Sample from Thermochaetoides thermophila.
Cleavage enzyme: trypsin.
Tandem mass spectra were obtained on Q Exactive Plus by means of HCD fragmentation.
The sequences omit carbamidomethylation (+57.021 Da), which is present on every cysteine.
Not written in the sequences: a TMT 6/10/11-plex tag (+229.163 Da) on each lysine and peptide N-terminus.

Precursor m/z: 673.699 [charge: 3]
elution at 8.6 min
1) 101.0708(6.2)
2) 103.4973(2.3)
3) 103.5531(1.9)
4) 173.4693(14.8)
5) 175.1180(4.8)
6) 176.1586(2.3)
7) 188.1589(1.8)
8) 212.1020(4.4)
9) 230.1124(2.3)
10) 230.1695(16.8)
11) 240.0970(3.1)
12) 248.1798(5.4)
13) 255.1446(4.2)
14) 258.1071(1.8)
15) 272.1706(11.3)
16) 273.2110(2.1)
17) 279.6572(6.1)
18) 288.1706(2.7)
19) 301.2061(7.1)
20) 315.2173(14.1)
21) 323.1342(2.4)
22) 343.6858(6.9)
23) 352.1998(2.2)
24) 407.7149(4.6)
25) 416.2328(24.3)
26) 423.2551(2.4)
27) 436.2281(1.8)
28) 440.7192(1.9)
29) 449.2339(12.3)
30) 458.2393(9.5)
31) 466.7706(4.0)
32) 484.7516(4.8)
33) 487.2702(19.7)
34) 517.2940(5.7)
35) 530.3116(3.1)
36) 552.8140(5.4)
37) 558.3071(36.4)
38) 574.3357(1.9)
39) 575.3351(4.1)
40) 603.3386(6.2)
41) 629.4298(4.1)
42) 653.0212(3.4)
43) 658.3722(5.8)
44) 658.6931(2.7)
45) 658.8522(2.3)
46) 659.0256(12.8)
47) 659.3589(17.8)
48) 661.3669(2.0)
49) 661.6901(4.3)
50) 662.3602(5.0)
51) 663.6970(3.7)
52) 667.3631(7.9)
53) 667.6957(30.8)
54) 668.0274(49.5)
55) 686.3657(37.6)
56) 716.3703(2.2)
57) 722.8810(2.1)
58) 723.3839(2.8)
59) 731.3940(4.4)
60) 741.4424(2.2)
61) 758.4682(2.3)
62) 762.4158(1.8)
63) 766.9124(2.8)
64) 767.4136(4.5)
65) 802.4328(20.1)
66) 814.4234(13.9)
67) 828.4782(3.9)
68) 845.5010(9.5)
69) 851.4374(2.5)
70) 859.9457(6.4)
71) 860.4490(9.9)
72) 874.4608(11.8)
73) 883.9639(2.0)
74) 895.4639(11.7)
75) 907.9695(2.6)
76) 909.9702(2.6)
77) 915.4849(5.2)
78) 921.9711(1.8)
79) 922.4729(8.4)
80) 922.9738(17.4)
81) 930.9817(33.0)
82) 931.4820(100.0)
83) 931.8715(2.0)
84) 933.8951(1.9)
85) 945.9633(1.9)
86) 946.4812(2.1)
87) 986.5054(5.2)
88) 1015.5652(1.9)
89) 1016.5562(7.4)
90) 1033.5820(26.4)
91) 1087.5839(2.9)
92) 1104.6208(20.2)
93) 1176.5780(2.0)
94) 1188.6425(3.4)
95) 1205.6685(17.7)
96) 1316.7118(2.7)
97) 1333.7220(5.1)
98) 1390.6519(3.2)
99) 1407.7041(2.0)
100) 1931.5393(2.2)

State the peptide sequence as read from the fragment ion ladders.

The precursor, m/z 673.699 with charge state 3+, has neutral mass 2018.075 Da.

We read the y series from the C-terminus, starting from water plus a proton (19.018):
y1 175.1180: +156.1002 = R
y2 272.1706: +97.0526 = P
y3 629.4298: +357.2592 = K(+229.16)
y4 758.4682: +129.0384 = E
y5 845.5010: +87.0328 = S
y7 1033.5820: +188.0810 = a gap that could be G + M, or S + T
y8 1104.6208: +71.0388 = A
y9 1205.6685: +101.0477 = T
y10 1333.7220: +128.0535 = Q
Last y -> MH+ (whole peptide): 685.36 = a stretch that the mass alone does not identify

The b-ion series, read from the N-terminus, with a start of 1.007 (one proton):
b1 301.2061: +300.1988 = A with the terminal +229.16
b2 416.2328: +115.0267 = D
b3 487.2702: +71.0374 = A
b4 558.3071: +71.0369 = A
b5 686.3657: +128.0586 = Q
b6 814.4234: +128.0577 = Q
b8 986.5054: +172.0820 = a gap that could be A + T
b(n) 1390.6519: +404.1465 = a stretch that the mass alone does not identify
Whole peptide (MH+, less water) minus the last b ion: 610.42 = a stretch that the mass alone does not identify

From these steps alone: ADAAQQTA{188.0810}SEKPR.

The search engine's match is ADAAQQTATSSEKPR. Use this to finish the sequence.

188.0810 = TS (calculated 188.080)
Whole peptide: calculated 2018.080 Da, measured 2018.075.

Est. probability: 0.99
Annotation: 668.03 parent-NH3(3+) | 686.37 b5 | 558.31 b4 | 667.70 parent-H2O(3+) | 1033.58 y7 | 416.23 b2 | 1104.62 y8 | 802.43 y13(2+) | 487.27 b3 | 1205.67 y9 | 230.17 whole tag | 315.22 y3(2+) | 814.42 b6 | 874.46 b13(2+) | 272.17 y2 | 860.45 y14(2+) 13C | 845.50 y5 | 667.36 y10(2+) | 1016.56 y7-NH3 | 301.21 b1 | 859.95 y14(2+) | 603.34 y9(2+) | 101.07 immonium Q | 658.37 a5 | 517.29 y7(2+) | 552.81 y8(2+) | 986.51 b8 | 1333.72 y10 | 175.12 y1 | 767.41 y12(2+) 13C | 212.10 QT-H2O internal | 731.39 y11(2+) | 255.14 y2-NH3 | 629.43 y3 | 466.77 y6(2+) | 828.48 y5-NH3 | 1188.64 y9-NH3 | 1390.65 b12 | 530.31 a4 | 1087.58 y8-NH3 | 766.91 y12(2+) | 723.38 y11-NH3(2+) 13C | 851.44 y14-NH3(2+) | 423.26 y5(2+) | 230.11 QT internal | 658.85 y10-NH3(2+) | 758.47 y4 | 741.44 y4-NH3 | 722.88 y11-NH3(2+) | 273.21 a1 | 661.37 SSEK internal | 1015.57 y7-H2O | 574.34 SEK internal | 258.11 DAA internal